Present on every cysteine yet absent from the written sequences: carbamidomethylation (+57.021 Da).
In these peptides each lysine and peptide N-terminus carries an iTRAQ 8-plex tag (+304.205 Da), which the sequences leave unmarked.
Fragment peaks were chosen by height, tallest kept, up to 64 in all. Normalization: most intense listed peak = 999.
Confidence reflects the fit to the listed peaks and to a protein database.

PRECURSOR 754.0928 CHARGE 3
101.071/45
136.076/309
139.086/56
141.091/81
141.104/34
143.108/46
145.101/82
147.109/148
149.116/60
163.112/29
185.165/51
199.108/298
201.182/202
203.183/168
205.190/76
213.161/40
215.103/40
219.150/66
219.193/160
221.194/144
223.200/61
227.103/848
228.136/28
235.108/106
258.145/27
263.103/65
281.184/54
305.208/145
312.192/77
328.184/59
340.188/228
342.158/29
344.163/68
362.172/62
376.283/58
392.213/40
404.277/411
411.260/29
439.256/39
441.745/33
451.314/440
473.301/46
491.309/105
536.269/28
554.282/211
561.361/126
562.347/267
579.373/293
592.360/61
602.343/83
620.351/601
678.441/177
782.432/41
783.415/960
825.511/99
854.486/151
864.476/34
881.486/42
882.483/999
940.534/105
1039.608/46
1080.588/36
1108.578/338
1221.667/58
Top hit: VSEYVPEIVDFVQK (0.99)
Modified residues: only the fixed ones | Calculated mass: 2259.2612 Da | Error: -2.1 ppm | Explained intensity: 75% | Backbone bonds with an ion: 12 of 13 | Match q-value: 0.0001 | Measured neutral mass: 2259.257 Da
Ion assignments:
y1: 451.31
y2: 579.37
y3: 678.44
y4: 825.51
y5: 940.53
y6: 1039.61
b1: 404.28
b2: 491.31
b3: 620.35
b4: 783.42
b5: 882.48
b7: 1108.58
b8: 1221.67
y2-H2O: 561.36
y2-NH3: 562.35
b2-H2O: 473.30
b3-H2O: 602.34
b5-H2O: 864.48
a1: 376.28
a3: 592.36
a5: 854.49
internal PE-CO: 199.11
internal VD: 215.10
internal PE: 227.10
internal DF-CO: 235.11
internal DF: 263.10
internal IVD: 328.18
internal PEIVD: 554.28
immonium Q: 101.07
immonium Y: 136.08

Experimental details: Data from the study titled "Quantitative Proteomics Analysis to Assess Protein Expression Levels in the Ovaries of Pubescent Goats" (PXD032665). The biological source of the sample is Capra hircus. Sample conditions: strain: Anhui white goat; material: ovary; itraq mix: prepubertal and pubertal ovaries. Protease: trypsin. The peptides were measured on Q Exactive HF.